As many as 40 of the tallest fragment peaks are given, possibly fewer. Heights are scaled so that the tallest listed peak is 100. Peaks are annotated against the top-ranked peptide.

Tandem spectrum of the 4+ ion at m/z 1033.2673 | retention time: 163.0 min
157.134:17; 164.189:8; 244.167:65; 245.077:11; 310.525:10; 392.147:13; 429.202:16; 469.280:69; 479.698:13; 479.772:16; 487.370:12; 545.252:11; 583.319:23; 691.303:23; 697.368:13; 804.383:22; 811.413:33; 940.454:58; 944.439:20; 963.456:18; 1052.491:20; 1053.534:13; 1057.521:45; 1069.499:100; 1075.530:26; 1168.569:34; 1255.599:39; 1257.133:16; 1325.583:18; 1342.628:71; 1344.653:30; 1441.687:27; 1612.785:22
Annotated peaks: 244.167 -> y2+; 469.280 -> y4+; 583.319 -> y5+; 697.368 -> y6+; 811.413 -> y7+; 940.454 -> y8+; 1069.499 -> y9+; 1168.569 -> y10+; 1255.599 -> y11+; 1342.628 -> y12+; 1441.687 -> y13+; 429.202 -> b4+; 691.303 -> b6+; 804.383 -> b7+; 1075.530 -> b10+; 944.439 -> b9-H2O+; 1057.521 -> b10-H2O+; 157.134 -> a2+; 245.077 -> int DE; 392.147 -> int DEF
Rank 1: ALDEFDLGTILTTDNPDLFINSIGLVSSVEENNNPQPK, 0.90
Formula: C181H285N45O65; Monoisotopic mass: 4129.0379 Da; Precursor error: +0.5 ppm; Matched intensity: 78%; Backbone bonds with an ion: 15 of 37; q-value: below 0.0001; Observed mass: 4129.040 Da; Order not fixed by the main ion series: A1-E4, F5-D6, G8-I10, L11-L25, P35-Q36, P37-K38

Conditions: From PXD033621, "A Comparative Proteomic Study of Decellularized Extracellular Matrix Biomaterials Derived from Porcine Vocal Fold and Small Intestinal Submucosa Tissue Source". Derived from Sus scrofa. Conditions of this sample: material: vocal fold; treatment: decellularized. Enzyme used for proteolysis: trypsin. Note that the instrument was Orbitrap Fusion.